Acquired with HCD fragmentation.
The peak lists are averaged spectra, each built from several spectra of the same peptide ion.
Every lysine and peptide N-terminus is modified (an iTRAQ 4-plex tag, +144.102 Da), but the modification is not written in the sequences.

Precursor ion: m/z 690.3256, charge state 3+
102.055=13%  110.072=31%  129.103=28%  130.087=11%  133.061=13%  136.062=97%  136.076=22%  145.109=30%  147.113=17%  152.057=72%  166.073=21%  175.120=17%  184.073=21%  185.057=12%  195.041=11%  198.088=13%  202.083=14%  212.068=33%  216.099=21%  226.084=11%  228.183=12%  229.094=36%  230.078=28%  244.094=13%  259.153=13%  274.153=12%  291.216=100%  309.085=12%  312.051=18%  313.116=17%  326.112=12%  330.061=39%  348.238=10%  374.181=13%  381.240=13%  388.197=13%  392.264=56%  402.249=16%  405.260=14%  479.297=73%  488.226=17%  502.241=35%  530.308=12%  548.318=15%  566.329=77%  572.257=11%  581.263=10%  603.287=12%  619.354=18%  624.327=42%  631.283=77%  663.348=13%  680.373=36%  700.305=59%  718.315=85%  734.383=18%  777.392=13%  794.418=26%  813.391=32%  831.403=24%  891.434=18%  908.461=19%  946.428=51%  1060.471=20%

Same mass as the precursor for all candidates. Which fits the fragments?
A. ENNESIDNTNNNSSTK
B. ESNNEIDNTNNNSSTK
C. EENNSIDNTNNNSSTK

ENNESIDNTNNNSSTK, labeled A.

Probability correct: 99%
What each peak is: 102.055 imm E, 145.109 cleaved tag, 184.073 internal NS-H2O, 198.088 internal NT-H2O, 202.083 internal NS, 216.099 internal NT, 226.084 internal NE-H2O, 229.094 internal NN, 230.078 internal DN, 244.094 internal NE, 274.153 b_1, 291.216 y_1, 388.197 b_2, 392.264 y_2, 479.297 y_3, 502.241 b_3, 548.318 y_4-H2O, 566.329 y_4, 603.287 a_4, 631.283 b_4, 663.348 y_5-NH3, 680.373 y_5, 700.305 b_5-H2O, 718.315 b_5, 777.392 y_6-NH3, 794.418 y_6, 813.391 b_6-H2O, 831.403 b_6, 891.434 y_7-NH3, 908.461 y_7, 946.428 b_7, 1060.471 b_8